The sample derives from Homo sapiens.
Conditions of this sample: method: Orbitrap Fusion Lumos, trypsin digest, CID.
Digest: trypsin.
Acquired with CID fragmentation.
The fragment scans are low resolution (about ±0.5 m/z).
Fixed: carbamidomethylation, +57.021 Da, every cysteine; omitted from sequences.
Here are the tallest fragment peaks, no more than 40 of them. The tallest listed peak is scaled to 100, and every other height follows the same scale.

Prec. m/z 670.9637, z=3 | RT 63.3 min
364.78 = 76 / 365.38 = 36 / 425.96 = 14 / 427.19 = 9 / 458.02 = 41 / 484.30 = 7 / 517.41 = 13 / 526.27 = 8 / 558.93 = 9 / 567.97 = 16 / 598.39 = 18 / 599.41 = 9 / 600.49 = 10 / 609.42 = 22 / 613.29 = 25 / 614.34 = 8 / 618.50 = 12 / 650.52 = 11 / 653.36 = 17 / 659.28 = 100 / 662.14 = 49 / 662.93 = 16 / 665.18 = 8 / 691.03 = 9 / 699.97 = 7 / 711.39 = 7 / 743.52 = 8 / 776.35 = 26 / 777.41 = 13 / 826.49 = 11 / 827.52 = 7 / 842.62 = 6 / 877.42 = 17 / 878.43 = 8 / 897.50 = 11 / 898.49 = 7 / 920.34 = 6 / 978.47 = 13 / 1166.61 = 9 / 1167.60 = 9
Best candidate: WMRDDSELTTYSSEYK [fairly confident]
Mods: none
Calculated mass: 2009.8677 Da
Error: +0.8 ppm
Explained intensity: 33%
Bonds covered: 6 of 15
Protein's organism: Homo sapiens
Precursor neutral mass: 2009.869 Da
Order not fixed by the main ion series: W1-E7, S13-K16
Peak identities:
| m/z | ion |
|---|---|
| 526.27 | y4 |
| 613.29 | y5 |
| 776.35 | y6 |
| 877.42 | y7 |
| 978.47 | y8 |
| 920.34 | b7 |
| 517.41 | b8^2 |
| 567.97 | b9^2 |
| 618.50 | b10^2 |
| 699.97 | b11^2 |
| 743.52 | b12^2 |
| 558.93 | b9-H2O^2 |
| 691.03 | b11-H2O^2 |
| 842.62 | b14-H2O^2 |
| 609.42 | b10-H2O^2 or y15^3 |
| 665.18 | precursor-H2O^3 |
| 614.34 | y5 isotope |
| 777.41 | y6 isotope |
| 878.43 | y7 isotope |